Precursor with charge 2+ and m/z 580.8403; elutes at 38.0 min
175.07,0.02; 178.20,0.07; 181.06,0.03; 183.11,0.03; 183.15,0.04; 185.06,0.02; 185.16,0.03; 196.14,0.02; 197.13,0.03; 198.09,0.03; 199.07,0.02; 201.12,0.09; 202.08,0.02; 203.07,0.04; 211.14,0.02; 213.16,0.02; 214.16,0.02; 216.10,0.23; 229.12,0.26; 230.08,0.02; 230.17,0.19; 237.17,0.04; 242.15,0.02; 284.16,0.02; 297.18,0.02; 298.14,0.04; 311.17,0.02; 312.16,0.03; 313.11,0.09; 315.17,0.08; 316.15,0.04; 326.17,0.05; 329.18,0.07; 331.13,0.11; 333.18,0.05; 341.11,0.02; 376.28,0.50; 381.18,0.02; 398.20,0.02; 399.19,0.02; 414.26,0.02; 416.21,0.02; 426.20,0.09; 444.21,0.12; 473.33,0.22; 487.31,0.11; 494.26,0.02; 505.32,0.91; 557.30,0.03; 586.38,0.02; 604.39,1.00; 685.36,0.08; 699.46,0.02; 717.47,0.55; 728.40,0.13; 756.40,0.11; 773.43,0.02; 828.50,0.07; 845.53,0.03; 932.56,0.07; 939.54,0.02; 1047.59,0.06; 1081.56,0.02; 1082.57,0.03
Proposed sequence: QLDSLVEK(+229.16) (prob. 45%); alternatively QLDSIVEK(+229.16) (prob. 45%); alternatively QLSDLVEK(+229.16) (prob. 10%)
Precursor neutral mass: 1159.666 Da
Matched peaks (first sequence):
175.07,0.02 internal DS-CO; 178.20,0.07 n/a; 181.06,0.03 n/a; 183.11,0.03 internal SL-H2O; 183.15,0.04 n/a; 185.06,0.02 internal DS-H2O; 185.16,0.03 internal LV-CO; 196.14,0.02 n/a; 197.13,0.03 n/a; 198.09,0.03 n/a; 199.07,0.02 n/a; 201.12,0.09 internal SL; 202.08,0.02 n/a; 203.07,0.04 internal DS; 211.14,0.02 n/a; 213.16,0.02 internal LV; 214.16,0.02 a2; 216.10,0.23 n/a; 229.12,0.26 internal LD; 230.08,0.02 n/a; 230.17,0.19 intact tag; 237.17,0.04 n/a; 242.15,0.02 b2; 284.16,0.02 n/a; 297.18,0.02 n/a; 298.14,0.04 internal LDS-H2O; 311.17,0.02 n/a; 312.16,0.03 n/a; 313.11,0.09 n/a; 315.17,0.08 n/a; 316.15,0.04 internal LDS; 326.17,0.05 n/a; 329.18,0.07 a3; 331.13,0.11 n/a; 333.18,0.05 n/a; 341.11,0.02 n/a; 376.28,0.50 y1; 381.18,0.02 n/a; 398.20,0.02 n/a; 399.19,0.02 n/a; 414.26,0.02 n/a; 416.21,0.02 a4; 426.20,0.09 b4-H2O; 444.21,0.12 b4; 473.33,0.22 n/a; 487.31,0.11 y2-H2O; 494.26,0.02 n/a; 505.32,0.91 y2; 557.30,0.03 b5; 586.38,0.02 y3-H2O; 604.39,1.00 y3; 685.36,0.08 n/a; 699.46,0.02 y4-H2O; 717.47,0.55 y4; 728.40,0.13 n/a; 756.40,0.11 n/a; 773.43,0.02 n/a; 828.50,0.07 n/a; 845.53,0.03 n/a; 932.56,0.07 n/a; 939.54,0.02 n/a; 1047.59,0.06 n/a; 1081.56,0.02 n/a; 1082.57,0.03 n/a

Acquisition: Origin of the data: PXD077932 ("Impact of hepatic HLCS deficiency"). Species sampled: Mus musculus. Sample conditions: run type: fraction series; material: liver; genotype: Hlcs floxed; time: 24 h fasted; tmt mix: eGFP-injected control and iCre-injected Hlcs liver knockout; fraction: 12. The proteins had been digested by trypsin. Instrument: Orbitrap Fusion Lumos, HCD.